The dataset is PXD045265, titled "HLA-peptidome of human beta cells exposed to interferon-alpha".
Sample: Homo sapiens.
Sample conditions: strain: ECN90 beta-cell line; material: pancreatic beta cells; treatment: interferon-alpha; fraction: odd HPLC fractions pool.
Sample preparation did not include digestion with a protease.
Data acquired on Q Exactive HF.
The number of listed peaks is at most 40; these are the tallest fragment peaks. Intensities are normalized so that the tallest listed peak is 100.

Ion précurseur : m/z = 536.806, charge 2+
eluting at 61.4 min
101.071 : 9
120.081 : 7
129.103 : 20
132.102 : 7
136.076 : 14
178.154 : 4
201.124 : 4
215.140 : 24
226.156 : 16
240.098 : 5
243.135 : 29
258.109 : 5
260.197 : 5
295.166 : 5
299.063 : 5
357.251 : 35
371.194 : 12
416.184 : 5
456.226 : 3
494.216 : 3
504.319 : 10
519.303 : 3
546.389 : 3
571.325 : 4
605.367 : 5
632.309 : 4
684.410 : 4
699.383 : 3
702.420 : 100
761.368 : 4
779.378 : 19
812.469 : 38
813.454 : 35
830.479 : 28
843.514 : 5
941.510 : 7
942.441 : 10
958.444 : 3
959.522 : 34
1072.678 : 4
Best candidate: IEQPTFPKI
Confidence: 99%
Lower-ranked matches: none in contention
Modifications: none | Molecular formula: C51H81N11O14 | Matched intensity: 78% | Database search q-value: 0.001 | Neutral mass: 1071.597 Da
Assignments: 132.102 = y1 | 260.197 = y2 | 357.251 = y3 | 504.319 = y4 | 605.367 = y5 | 702.420 = y6 | 830.479 = y7 | 959.522 = y8 | 243.135 = b2 | 371.194 = b3 | 941.510 = b8 | 684.410 = y6-H2O | 812.469 = y7-H2O | 813.454 = y7-NH3 | 215.140 = a2 | 226.156 = internal PK | 240.098 = internal EQ-H2O | 258.109 = internal EQ | 571.325 = internal PTFPK | 101.071 = Imm-Q | 120.081 = Imm-F